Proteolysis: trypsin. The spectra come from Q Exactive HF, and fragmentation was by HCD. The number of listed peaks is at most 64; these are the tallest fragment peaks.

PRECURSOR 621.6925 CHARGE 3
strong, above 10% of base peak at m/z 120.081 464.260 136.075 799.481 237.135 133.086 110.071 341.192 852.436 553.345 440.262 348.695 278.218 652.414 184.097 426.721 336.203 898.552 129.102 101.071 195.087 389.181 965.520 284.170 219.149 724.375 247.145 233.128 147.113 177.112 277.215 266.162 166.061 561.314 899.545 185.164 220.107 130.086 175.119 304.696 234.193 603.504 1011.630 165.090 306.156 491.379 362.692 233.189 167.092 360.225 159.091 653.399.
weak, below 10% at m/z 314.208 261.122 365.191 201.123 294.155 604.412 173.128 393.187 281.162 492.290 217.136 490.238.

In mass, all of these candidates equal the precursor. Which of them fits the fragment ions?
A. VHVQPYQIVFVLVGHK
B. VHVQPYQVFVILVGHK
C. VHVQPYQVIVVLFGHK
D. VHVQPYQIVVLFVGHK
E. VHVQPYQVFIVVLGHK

The answer is A. Looking at matched b and y ions, we get 19 for A, 15 for B, 14 for C, 17 for D and 15 for E.

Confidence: high
Matched peaks:
101.071 immonium Q
110.071 immonium H
120.081 immonium F
129.102 y1-H2O
130.086 y1-NH3
136.075 immonium Y
147.113 y1
167.092 int GH-CO
195.087 int GH
219.149 int VF-CO
233.128 int PY-CO
237.135 b2
247.145 int VF
261.122 int PY
266.162 y2-H2O
281.162 b5++
284.170 y2
294.155 int VGH
336.203 b3
341.192 y3
360.225 int IVF
362.692 b6++
365.191 int HVQ
389.181 int QPY
426.721 b7++
440.262 y4
464.260 b4
553.345 y5
561.314 b5
652.414 y6
724.375 b6
799.481 y7
852.436 b7
898.552 y8
965.520 b8
1011.630 y9